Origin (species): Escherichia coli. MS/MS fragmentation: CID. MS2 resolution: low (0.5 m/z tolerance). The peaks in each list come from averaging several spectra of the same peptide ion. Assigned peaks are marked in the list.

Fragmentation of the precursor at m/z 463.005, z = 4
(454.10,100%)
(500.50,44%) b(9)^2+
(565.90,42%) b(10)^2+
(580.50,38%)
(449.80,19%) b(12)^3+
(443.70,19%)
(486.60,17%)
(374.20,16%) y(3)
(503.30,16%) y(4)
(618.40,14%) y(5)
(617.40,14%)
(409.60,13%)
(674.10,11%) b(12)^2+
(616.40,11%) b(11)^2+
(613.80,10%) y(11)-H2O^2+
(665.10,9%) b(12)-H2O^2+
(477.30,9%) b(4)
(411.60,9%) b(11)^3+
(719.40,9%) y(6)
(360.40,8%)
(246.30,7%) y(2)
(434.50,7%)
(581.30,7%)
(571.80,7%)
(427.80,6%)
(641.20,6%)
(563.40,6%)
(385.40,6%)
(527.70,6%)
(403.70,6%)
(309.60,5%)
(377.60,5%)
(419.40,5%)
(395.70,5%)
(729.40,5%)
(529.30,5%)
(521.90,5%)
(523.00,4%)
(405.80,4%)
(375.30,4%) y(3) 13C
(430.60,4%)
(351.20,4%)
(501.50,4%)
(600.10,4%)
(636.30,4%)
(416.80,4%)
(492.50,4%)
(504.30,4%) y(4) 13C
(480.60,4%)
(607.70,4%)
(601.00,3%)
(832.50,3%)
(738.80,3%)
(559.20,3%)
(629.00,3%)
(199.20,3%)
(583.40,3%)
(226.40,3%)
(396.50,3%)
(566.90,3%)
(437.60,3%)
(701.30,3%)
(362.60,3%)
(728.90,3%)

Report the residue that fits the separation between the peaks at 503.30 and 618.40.
Peak-to-peak difference 115.10; matches aspartate (D), residue mass 115.03.

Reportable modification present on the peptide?
None.

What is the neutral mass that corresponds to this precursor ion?
1847.991 Da [(m/z − 1.00728) × 4].

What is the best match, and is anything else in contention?
* HILLKPSPIMTDEQAR - 99%

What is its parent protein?
Chaperone SurA (surA, P0ABZ6), residues 289 to 304.

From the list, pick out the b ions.
b4, b9, b10, b11 and b12.

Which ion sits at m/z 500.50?
That's b(9)^2+ at m/z 500.50, in other words the first 9 residues (HILLKPSPI), charge 2+.